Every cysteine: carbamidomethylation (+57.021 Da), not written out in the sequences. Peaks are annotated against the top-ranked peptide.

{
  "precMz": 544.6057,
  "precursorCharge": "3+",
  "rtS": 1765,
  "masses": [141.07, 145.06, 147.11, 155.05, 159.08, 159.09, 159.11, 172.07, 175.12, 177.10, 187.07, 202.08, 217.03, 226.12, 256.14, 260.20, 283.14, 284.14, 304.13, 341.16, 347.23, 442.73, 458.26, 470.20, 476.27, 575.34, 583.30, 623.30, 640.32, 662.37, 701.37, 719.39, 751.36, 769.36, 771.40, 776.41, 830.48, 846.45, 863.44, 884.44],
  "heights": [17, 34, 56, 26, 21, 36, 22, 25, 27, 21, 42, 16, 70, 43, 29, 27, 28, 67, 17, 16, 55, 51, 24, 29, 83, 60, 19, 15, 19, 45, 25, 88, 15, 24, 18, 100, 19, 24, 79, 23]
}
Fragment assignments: SG internal 145.06, y(1) 147.11, b(2)-NH3 155.05, GE-CO internal 159.08, Imm-W 159.09, b(2) 172.07, GE internal 187.07, SGG internal 202.08, PW-CO internal 256.14, y(2) 260.20, b(3)-NH3 283.14, PW internal 284.14, PWG internal 341.16, y(3) 347.23, y(4)-H2O 458.26, PWGE internal 470.20, y(4) 476.27, y(5) 575.34, b(5) 583.30, b(6)-NH3 623.30, b(6) 640.32, y(6) 662.37, y(7)-H2O 701.37, y(7) 719.39, b(7)-H2O 751.36, b(7) 769.36, y(8) 776.41, y(9) 863.44
Suggested sequence: GNKPWGESGGSVESLK (confident, 99%)
Modified residues: none
Chemical formula: C70H110N20O25
Calculated monoisotopic mass: 1630.7951 Da
Share of listed intensity explained: 76%
Organism: Bos taurus
Precursor neutral mass: 1630.795 Da
Stretches of unproven order: G1-N2, K3-W5

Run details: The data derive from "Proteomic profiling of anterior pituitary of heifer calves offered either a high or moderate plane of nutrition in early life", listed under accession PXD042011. Source species: Bos taurus. The sample: material: anterior pituitary; time: 21 weeks of age. Proteolytic enzyme: trypsin. Instrument = Q Exactive HF; fragmentation = HCD.